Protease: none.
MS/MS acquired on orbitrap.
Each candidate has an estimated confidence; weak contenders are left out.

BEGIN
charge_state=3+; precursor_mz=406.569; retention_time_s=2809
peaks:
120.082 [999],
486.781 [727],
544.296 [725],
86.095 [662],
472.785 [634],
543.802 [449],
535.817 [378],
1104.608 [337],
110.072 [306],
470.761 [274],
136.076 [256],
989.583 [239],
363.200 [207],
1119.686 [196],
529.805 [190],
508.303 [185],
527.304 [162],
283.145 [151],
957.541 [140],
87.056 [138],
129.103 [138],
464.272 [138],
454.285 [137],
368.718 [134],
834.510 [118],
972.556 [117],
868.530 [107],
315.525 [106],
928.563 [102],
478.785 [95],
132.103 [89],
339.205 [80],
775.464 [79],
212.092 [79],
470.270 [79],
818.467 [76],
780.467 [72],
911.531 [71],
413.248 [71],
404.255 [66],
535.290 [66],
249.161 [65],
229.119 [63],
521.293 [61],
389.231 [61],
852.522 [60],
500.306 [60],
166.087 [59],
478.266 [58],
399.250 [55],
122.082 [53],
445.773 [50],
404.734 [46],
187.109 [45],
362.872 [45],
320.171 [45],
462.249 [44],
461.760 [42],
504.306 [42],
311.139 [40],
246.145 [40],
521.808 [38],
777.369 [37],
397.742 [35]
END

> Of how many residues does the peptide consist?
Its length is 9 residues.

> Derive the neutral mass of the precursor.
(m/z − 1.00728) × 3 = 1216.685 Da.

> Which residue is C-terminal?
Leucine or isoleucine [L/I].

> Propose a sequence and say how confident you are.
FYIRRVHNL, confident

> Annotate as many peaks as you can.
86.095 imm. L/I, 87.056 imm. N, 110.072 imm. H, 120.082 imm. F, 132.103 y1, 136.076 imm. Y, 229.119 y2-NH3, 246.145 y2, 283.145 a2, 311.139 b2, 368.718 b5++, 389.231 y6-NH3++, 397.742 y6++, 445.773 y7-NH3++, 454.285 y7++, 478.266 b7-NH3++, 486.781 b7++, 527.304 y8-NH3++, 535.290 b8-NH3++, 535.817 y8++, 543.802 b8++, 818.467 b6-NH3, 972.556 b7

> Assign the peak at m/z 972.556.
The peak at m/z 972.556 is b7: the first 7 residues (FYIRRVH), charge 1+.

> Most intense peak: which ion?
The ion imm. F gives the peak at m/z 120.082; it corresponds to the immonium ion of phenylalanine.

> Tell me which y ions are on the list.
y1, y2, y6, y7 and y8.